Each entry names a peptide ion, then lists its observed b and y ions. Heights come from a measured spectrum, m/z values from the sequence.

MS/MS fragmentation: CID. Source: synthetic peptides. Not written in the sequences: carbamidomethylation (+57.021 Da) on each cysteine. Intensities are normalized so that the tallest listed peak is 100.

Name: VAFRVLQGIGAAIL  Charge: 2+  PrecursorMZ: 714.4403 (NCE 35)
<pre>
245.186 → 3 (y2)
316.223 → 2 (y3)
444.282 → 10 (y5)
474.282 → 2 (b4)
492.803 → 3 (b9++)
521.314 → 3 (b10++)
557.366 → 25 (y6)
573.351 → 2 (b5)
592.351 → 100 (b12++)
614.387 → 11 (y7)
629.388 → 2 (y12++)
648.893 → 85 (b13++)
686.435 → 26 (b6)
742.446 → 5 (y8)
814.493 → 15 (b7)
855.530 → 2 (y9)
871.515 → 3 (b8)
984.599 → 48 (b9)
1041.620 → 3 (b10)
1112.657 → 9 (b11)
1183.695 → 18 (b12)
</pre>

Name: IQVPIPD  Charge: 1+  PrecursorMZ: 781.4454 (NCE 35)
<pre>
231.098 → 28 (y2)
242.150 → 4 (b2)
341.218 → 12 (b3)
438.271 → 4 (b4)
441.234 → 100 (y4)
540.303 → 15 (y5)
551.355 → 99 (b5)
648.408 → 4 (b6)
</pre>

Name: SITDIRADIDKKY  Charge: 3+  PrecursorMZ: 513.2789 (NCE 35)
<pre>
182.081 → 3 (y1)
201.123 → 7 (b2)
310.176 → 2 (y2)
333.695 → 2 (y5++)
391.208 → 1 (y6++)
436.727 → 1 (b8++)
438.271 → 4 (y3)
493.269 → 9 (b9++)
504.777 → 3 (y8++)
553.298 → 2 (y4)
561.319 → 22 (y9++)
614.830 → 2 (b11++)
618.833 → 11 (y10++)
666.382 → 2 (y5)
669.357 → 100 (y11++)
678.878 → 19 (b12++)
</pre>

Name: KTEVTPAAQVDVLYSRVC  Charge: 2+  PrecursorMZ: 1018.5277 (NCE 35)
<pre>
359.193 → 1 (b3)
434.218 → 2 (y3)
458.261 → 4 (b4)
513.285 → 1 (b10++)
521.250 → 9 (y4)
559.309 → 12 (b5)
619.814 → 1 (y10++)
684.313 → 18 (y5)
727.398 → 3 (b7)
739.377 → 7 (y13++)
789.901 → 4 (y14++)
797.397 → 20 (y6)
798.436 → 15 (b8)
879.973 → 11 (b16++)
896.466 → 46 (y7)
926.494 → 5 (b9)
929.507 → 26 (b17++)
954.480 → 6 (y17++)
1011.493 → 7 (y8)
1025.563 → 2 (b10)
1110.561 → 14 (y9)
1140.589 → 22 (b11)
1238.620 → 18 (y10)
1239.658 → 19 (b12)
1309.657 → 15 (y11)
1352.742 → 7 (b13)
1380.694 → 6 (y12)
1477.747 → 100 (y13)
1515.805 → 4 (b14)
1578.794 → 24 (y14)
1677.863 → 5 (y15)
1806.906 → 3 (y16)
1907.953 → 2 (y17)
</pre>

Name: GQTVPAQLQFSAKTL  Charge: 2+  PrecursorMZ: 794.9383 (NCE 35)
<pre>
287.135 → 3 (b3)
361.245 → 3 (y3)
386.203 → 7 (b4)
432.282 → 2 (y4)
519.314 → 5 (y5)
602.340 → 15 (y11++)
651.874 → 7 (y12++)
666.382 → 7 (y6)
682.352 → 2 (b7)
702.398 → 6 (y13++)
729.391 → 4 (b14++)
766.428 → 1 (y14++)
907.525 → 4 (y8)
923.495 → 3 (b9)
1035.583 → 3 (y9)
1070.563 → 4 (b10)
1106.620 → 2 (y10)
1157.595 → 2 (b11)
1203.673 → 100 (y11)
1228.632 → 4 (b12)
1302.742 → 4 (y12)
1356.727 → 2 (b13)
1403.789 → 3 (y13)
</pre>

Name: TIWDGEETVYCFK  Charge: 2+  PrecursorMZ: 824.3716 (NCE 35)
<pre>
294.181 → 3 (y2)
401.218 → 2 (b3)
454.212 → 13 (y3)
516.245 → 4 (b4)
617.275 → 41 (y4)
702.309 → 4 (b6)
716.344 → 10 (y5)
717.306 → 100 (y11++)
773.848 → 1 (y12++)
817.391 → 10 (y6)
932.400 → 3 (b8)
946.434 → 14 (y7)
1031.468 → 8 (b9)
1075.476 → 4 (y8)
1132.498 → 16 (y9)
1194.531 → 5 (b10)
1247.525 → 13 (y10)
1354.562 → 2 (b11)
1433.604 → 16 (y11)
1501.630 → 2 (b12)
</pre>

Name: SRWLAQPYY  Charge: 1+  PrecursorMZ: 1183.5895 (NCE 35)
<pre>
345.145 → 8 (y2)
430.220 → 8 (b3)
442.197 → 26 (y3)
543.304 → 13 (b4)
570.256 → 8 (y4)
614.341 → 32 (b5)
742.399 → 100 (b6)
839.452 → 11 (b7)
940.456 → 11 (y7)
1002.516 → 63 (b8)
1096.557 → 8 (y8)
</pre>

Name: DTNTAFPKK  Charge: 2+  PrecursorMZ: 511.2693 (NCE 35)
<pre>
217.082 → 5 (b2)
275.208 → 3 (y2)
331.125 → 2 (b3)
372.261 → 27 (y3)
403.232 → 15 (y7++)
432.173 → 9 (b4)
438.217 → 2 (b8++)
453.756 → 55 (y8++)
503.210 → 100 (b5)
519.329 → 16 (y4)
590.366 → 21 (y5)
650.278 → 9 (b6)
691.414 → 15 (y6)
805.457 → 17 (y7)
875.426 → 3 (b8)
</pre>

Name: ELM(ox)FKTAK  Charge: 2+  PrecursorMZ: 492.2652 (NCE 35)
<pre>
147.113 → 12 (y1)
218.150 → 11 (y2)
243.134 → 12 (b2)
297.684 → 3 (y5++)
319.198 → 44 (y3)
371.202 → 59 (y6++)
390.169 → 19 (b3)
419.212 → 3 (b7++)
427.744 → 100 (y7++)
447.293 → 31 (y4)
537.238 → 5 (b4)
594.361 → 70 (y5)
665.333 → 5 (b5)
741.396 → 73 (y6)
766.380 → 6 (b6)
837.417 → 35 (b7)
854.480 → 1 (y7)
</pre>

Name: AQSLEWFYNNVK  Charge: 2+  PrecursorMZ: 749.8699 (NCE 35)
<pre>
246.181 → 3 (y2)
287.135 → 5 (b3)
360.224 → 6 (y3)
400.219 → 4 (b4)
474.267 → 25 (y4)
485.743 → 1 (y7++)
529.262 → 18 (b5)
550.264 → 2 (y8++)
637.330 → 61 (y5)
650.322 → 7 (y10++)
714.351 → 5 (y11++)
715.341 → 19 (b6)
784.399 → 69 (y6)
862.409 → 18 (b7)
970.478 → 100 (y7)
1025.473 → 11 (b8)
1099.521 → 54 (y8)
1139.516 → 6 (b9)
1212.605 → 15 (y9)
1253.559 → 4 (b10)
1299.637 → 55 (y10)
1352.627 → 11 (b11)
</pre>

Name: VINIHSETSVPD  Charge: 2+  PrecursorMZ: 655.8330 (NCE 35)
<pre>
231.098 → 54 (y2)
330.166 → 2 (y3)
540.788 → 3 (b10++)
589.314 → 4 (b11++)
647.288 → 2 (y6)
793.420 → 1 (b7)
894.468 → 3 (b8)
981.500 → 4 (b9)
1080.568 → 100 (b10)
1098.506 → 2 (y10)
</pre>

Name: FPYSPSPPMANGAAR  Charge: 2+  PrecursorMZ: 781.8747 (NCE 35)
<pre>
245.128 → 2 (b2)
408.192 → 6 (b3)
442.724 → 25 (y9++)
488.258 → 4 (y5)
495.224 → 22 (b4)
534.766 → 10 (y11++)
559.295 → 4 (y6)
578.282 → 10 (y12++)
592.277 → 1 (b5)
659.814 → 4 (y13++)
679.309 → 14 (b6)
690.335 → 2 (y7)
708.340 → 19 (y14++)
787.388 → 5 (y8)
884.441 → 40 (y9)
971.473 → 9 (y10)
1004.455 → 1 (b9)
1068.526 → 100 (y11)
1075.492 → 1 (b10)
1155.557 → 25 (y12)
1318.621 → 11 (y13)
</pre>

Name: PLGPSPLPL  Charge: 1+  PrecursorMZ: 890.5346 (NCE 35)
<pre>
365.218 → 2 (b4)
439.292 → 11 (y4)
452.250 → 31 (b5)
526.324 → 2 (y5)
549.303 → 7 (b6)
623.376 → 10 (y6)
662.387 → 100 (b7)
680.398 → 30 (y7)
759.440 → 25 (b8)
793.482 → 4 (y8)
</pre>

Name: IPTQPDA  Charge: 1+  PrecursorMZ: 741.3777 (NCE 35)
<pre>
302.135 → 23 (y3)
312.192 → 3 (b3)
430.193 → 4 (y4)
440.250 → 100 (b4)
531.241 → 3 (y5)
537.303 → 2 (b5)
628.294 → 35 (y6)
652.330 → 20 (b6)
</pre>